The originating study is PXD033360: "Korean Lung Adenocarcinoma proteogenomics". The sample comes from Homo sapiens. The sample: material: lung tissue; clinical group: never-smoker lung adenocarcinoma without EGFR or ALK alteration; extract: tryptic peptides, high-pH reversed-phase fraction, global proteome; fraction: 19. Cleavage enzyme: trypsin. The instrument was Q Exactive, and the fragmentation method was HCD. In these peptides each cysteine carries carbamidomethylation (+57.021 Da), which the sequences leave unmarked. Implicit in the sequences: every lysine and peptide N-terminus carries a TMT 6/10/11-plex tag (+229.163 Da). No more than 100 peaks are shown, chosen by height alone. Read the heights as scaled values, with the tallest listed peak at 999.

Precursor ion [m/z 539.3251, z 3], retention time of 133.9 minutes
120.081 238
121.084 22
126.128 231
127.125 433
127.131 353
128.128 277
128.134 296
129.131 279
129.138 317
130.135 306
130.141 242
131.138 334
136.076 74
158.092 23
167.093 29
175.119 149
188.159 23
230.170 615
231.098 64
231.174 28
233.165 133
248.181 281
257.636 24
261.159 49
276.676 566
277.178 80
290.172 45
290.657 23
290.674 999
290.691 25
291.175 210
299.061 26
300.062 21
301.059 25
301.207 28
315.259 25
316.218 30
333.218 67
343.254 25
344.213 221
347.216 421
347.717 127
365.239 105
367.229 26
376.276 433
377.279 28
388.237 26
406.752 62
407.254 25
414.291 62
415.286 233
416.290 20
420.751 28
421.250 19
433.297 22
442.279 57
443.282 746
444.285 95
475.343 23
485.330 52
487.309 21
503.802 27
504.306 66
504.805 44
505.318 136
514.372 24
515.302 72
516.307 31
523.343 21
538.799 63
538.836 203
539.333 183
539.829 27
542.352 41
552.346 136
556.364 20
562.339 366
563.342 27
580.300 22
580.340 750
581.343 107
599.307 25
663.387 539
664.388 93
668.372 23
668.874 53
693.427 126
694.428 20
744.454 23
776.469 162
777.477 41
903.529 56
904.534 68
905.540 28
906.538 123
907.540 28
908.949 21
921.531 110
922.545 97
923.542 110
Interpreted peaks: b3++ at 290.674; b3+ at 580.340; b2+ at 443.282; tag ion at 230.170; y4+ at 663.387; y1+ at 376.276; reporter at 127.125; b4++ at 347.216; y3+ at 562.339; reporter at 127.131; reporter at 131.138; reporter at 129.138; reporter at 130.135; reporter at 128.134; reporter at 129.131; reporter at 128.128; reporter at 130.141; imm F at 120.081; a2+ at 415.286; reporter at 126.128; b1+ at 344.213; b3++ iso1 at 291.175; y5+ at 776.469; y2+ at 505.318; a3+ at 552.346; internal LF-CO at 233.165; b4++ iso1 at 347.717; b4+ at 693.427; y6+ at 923.542; b3+ iso1 at 581.343; b2+ iso1 at 444.285; y4+ iso1 at 664.388; internal LF at 261.159; y5+ iso1 at 777.477; a1+ at 316.218; tag ion iso1 at 231.174; b5++ at 420.751; y1+ iso1 at 377.279; y3+ iso1 at 563.342; imm F iso1 at 121.084; y2-H2O+ at 487.309; b4+ iso1 at 694.428; a2+ iso1 at 416.290; b5++ iso1 at 421.250
Suggested sequence: NVHLFITGEK
Chance of being right: 99%
Alternatives: none close
Mods: only the fixed ones; Chemical formula: C69[13C]8H124N16[15N]2O19; Calculated monoisotopic mass: 1614.9499 Da; Cleavages seen: 9 of 9; Protein match: U3 small nucleolar RNA-associated protein 25 homolog (UTP25, Q68CQ4); Neutral mass: 1614.953 Da; Order not fixed by the main ion series: none